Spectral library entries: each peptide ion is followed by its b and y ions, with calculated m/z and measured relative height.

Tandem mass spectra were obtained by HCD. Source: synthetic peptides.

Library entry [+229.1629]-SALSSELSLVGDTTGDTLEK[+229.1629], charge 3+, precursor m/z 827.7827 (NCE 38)
317.202 [5] = b1
376.276 [98] = y1
388.239 [16] = b2
501.323 [25] = b3
505.318 [70] = y2
588.355 [32] = b4
618.402 [29] = y3
675.387 [32] = b5
719.450 [46] = y4
804.430 [100] = b6
834.477 [23] = y5
891.498 [54] = y6
917.514 [32] = b7
992.546 [23] = y7
1004.546 [57] = b8
1093.594 [12] = y8
1117.630 [18] = b9
1208.621 [12] = y9
1216.699 [11] = b10
1265.642 [34] = y10
1364.711 [5] = y11

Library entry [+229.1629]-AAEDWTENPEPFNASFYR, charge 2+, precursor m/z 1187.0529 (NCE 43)
175.119 [27] = y1
301.207 [56] = b1
338.182 [7] = y2
372.244 [30] = b2
485.251 [6] = y3
501.287 [29] = b3
572.283 [7] = y4
616.314 [100] = b4
643.320 [7] = y5
757.363 [5] = y6
802.393 [12] = b5
903.441 [9] = b6
904.431 [4] = y7
1001.484 [32] = y8
1032.484 [8] = b7
1130.526 [2] = y9
1146.526 [9] = b8
1227.579 [13] = y10
1243.579 [1] = b9
1341.622 [5] = y11
1372.622 [1] = b10
1470.665 [2] = y12
1571.713 [1] = y13
1757.792 [2] = y14

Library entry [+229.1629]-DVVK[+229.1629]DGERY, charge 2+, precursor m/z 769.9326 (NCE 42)
338.182 [22] = y2
345.197 [58] = b1
444.266 [35] = b2
508.313 [13] = b5(2+)
524.246 [100] = y4
543.334 [27] = b3
597.838 [5] = y8(2+)
601.345 [5] = b7(2+)
639.273 [7] = y5
679.396 [5] = b8(2+)
900.592 [6] = b4
996.531 [4] = y6
1015.619 [20] = b5
1194.668 [15] = y8
1201.683 [12] = b7

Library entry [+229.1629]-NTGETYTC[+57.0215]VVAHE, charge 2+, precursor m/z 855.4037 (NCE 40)
148.060 [1] = y1
285.119 [100] = y2
344.213 [18] = b1
356.156 [27] = y3
445.261 [14] = b2
455.225 [7] = y4
502.282 [9] = b3
631.325 [54] = b4
732.373 [79] = b5
895.436 [39] = b6
996.484 [26] = b7
1156.514 [35] = b8
1255.583 [14] = b9
1354.651 [6] = b10

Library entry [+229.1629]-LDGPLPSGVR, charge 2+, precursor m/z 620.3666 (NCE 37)
175.119 [25] = y1
274.187 [2] = y2
331.209 [2] = y3
343.254 [13] = b1
418.241 [1] = y4
458.281 [54] = b2
515.303 [25] = b3
612.355 [7] = b4
725.440 [45] = b5
782.452 [100] = y8
897.479 [16] = y9
909.524 [4] = b7
966.546 [10] = b8
1065.614 [7] = b9

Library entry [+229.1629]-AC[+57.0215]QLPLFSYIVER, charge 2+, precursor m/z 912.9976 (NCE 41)
175.119 [60] = y1
301.207 [36] = b1
304.162 [7] = y2
403.230 [10] = y3
461.238 [52] = b2
516.314 [7] = y4
562.311 [9] = y9(2+)
589.297 [100] = b3
679.377 [7] = y5
702.381 [81] = b4
766.409 [10] = y6
799.433 [2] = b5
912.517 [28] = b6
913.478 [22] = y7
1026.562 [6] = y8
1059.586 [9] = b7
1123.615 [68] = y9
1146.618 [12] = b8
1236.699 [12] = y10
1309.681 [3] = b9
1364.757 [6] = y11
1524.788 [8] = y12
1650.876 [2] = b12

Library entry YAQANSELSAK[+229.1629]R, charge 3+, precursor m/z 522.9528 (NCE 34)
175.119 [17] = y1
235.108 [12] = b2
345.727 [7] = y4(2+)
363.166 [7] = b3
402.269 [15] = y5(2+)
466.790 [5] = y6(2+)
510.306 [20] = y7(2+)
567.327 [46] = y8(2+)
602.846 [100] = y9(2+)
666.875 [100] = y10(2+)
702.394 [49] = y11(2+)

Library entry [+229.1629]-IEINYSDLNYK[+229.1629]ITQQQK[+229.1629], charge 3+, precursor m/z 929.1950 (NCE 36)
343.254 [37] = b1
376.276 [42] = y1
472.297 [63] = b2
504.334 [21] = y2
585.381 [26] = b3
632.393 [21] = y3
666.424 [11] = y7(2+)
699.424 [32] = b4
747.956 [16] = y8(2+)
760.451 [16] = y4
804.977 [11] = y9(2+)
861.499 [100] = y5
862.487 [26] = b5
906.501 [53] = b11(2+)
949.519 [16] = b6
962.549 [16] = y12(2+)
963.043 [26] = b12(2+)
974.583 [32] = y6
1013.567 [11] = b13(2+)
1044.080 [11] = y13(2+)
1064.546 [53] = b7
1077.596 [11] = b14(2+)
1101.102 [21] = y14(2+)
1141.625 [11] = b15(2+)
1157.644 [21] = y15(2+)
1177.630 [11] = b8
1205.655 [11] = b16(2+)
1222.165 [26] = y16(2+)
1291.673 [16] = b9
1331.841 [11] = y7
1454.736 [5] = b10